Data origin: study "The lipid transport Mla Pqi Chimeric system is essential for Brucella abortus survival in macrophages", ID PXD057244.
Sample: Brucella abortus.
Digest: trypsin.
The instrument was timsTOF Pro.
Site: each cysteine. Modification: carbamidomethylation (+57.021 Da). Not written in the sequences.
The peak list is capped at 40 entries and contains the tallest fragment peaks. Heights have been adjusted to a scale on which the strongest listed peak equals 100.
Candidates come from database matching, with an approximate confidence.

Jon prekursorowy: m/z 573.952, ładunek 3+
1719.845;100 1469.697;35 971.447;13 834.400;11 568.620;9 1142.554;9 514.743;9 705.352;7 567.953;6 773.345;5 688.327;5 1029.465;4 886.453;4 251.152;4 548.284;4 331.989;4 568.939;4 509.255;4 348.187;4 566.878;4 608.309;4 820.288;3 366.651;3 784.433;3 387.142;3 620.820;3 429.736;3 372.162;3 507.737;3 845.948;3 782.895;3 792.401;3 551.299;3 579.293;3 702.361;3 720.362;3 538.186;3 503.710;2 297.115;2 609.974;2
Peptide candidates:
  HLNDVLGHEQTTAER	near certain, 99%
Calculated monoisotopic mass: 1718.8336 Da; Share of listed intensity explained: 68%; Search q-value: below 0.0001; Organism: Brucella abortus; Residues the ladder does not order: H1-L2, N3-D4, Q10-R15
What each peak is: 1719.845 = precursor, 1469.697 = y13, 971.447 = y8, 834.400 = y7, 514.743 = y9^2, 705.352 = y6, 567.953 = precursor-H2O^3, 688.327 = y6-NH3, 886.453 = b8, 251.152 = b2, 620.820 = y11^2, 782.895 = y14-H2O^2, 551.299 = a5, 579.293 = b5